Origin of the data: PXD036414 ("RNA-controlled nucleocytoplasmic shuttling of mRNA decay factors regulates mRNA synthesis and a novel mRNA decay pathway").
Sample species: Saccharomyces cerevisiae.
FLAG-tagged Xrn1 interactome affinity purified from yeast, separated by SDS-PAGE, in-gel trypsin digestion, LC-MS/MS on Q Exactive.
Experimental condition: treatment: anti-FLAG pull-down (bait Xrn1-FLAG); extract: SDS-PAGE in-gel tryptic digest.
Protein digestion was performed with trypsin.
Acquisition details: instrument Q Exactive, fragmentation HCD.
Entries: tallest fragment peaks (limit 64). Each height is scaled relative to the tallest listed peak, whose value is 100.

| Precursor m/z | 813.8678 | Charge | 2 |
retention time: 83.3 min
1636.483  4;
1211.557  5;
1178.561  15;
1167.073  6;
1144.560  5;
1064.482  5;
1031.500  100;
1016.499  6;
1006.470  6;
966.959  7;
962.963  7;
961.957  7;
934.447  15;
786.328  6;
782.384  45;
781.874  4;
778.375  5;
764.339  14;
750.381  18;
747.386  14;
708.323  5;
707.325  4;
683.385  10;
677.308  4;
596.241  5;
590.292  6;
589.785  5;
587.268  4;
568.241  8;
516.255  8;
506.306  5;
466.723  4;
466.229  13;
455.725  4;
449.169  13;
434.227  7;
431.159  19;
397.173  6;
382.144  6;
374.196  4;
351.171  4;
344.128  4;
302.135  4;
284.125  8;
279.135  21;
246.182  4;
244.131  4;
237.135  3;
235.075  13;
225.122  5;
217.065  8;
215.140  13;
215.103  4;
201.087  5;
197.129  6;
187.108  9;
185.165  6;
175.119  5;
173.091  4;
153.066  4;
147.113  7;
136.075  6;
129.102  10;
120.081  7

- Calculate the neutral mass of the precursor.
  1625.721 Da; that is (m/z − 1.00728) times 2.

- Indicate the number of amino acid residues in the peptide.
  Its length is 15 residues.

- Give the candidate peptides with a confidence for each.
  1) DVSM(+15.99)FPGLSNDSDVK (99%)

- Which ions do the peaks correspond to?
  120.081 is Imm-F, 129.102 is y1-H2O, 147.113 is y1, 187.108 is a2, 215.103 is b2, 217.065 is internal SM(+15.99)-H2O, 235.075 is internal SM(+15.99), 246.182 is y2, 284.125 is b3-H2O, 302.135 is b3, 382.144 is internal SM(+15.99)F, 431.159 is b4-H2O, 449.169 is b4, 516.255 is y10++, 568.241 is a5, 589.785 is y11++, 590.292 is y11++ M+1, 596.241 is b5, 677.308 is y6, 764.339 is y7, 781.874 is precursor-CH4SO++, 934.447 is y9, 1031.500 is y10, 1064.482 is b10, 1178.561 is y11